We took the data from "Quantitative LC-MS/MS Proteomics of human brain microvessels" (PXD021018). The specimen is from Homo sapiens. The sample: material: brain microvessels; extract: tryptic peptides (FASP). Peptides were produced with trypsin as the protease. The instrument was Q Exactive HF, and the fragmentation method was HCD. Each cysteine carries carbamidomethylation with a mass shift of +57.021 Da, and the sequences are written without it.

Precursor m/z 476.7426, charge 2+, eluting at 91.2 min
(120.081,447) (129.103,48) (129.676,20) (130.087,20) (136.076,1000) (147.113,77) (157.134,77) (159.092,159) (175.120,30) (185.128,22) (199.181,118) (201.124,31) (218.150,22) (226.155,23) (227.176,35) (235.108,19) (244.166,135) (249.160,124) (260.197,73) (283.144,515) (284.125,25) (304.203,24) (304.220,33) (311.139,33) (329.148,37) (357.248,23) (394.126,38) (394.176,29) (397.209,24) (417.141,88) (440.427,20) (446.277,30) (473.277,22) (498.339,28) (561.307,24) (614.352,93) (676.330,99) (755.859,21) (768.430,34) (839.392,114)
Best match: LYDDWLK
Reliability: 90%
Mods: none | Calculated mass: 951.4702 Da | Precursor mass error: +0.5 ppm | Source protein: Pre-mRNA-processing-splicing factor 8 (PRPF8, Q6P2Q9) | Position in protein: 1919-1925 | Protein's organism: Homo sapiens | Peptide ends: one end was not made by the enzyme | Residues whose order the peaks leave open: none
Annotated peaks:
129.103: y1-H2O
130.087: y1-NH3
136.076: immonium Y
147.113: y1
159.092: immonium W
249.160: a2
260.197: y2
394.126: internal-YDD
417.141: internal-DDW
446.277: y3
561.307: y4
676.330: y5
839.392: y6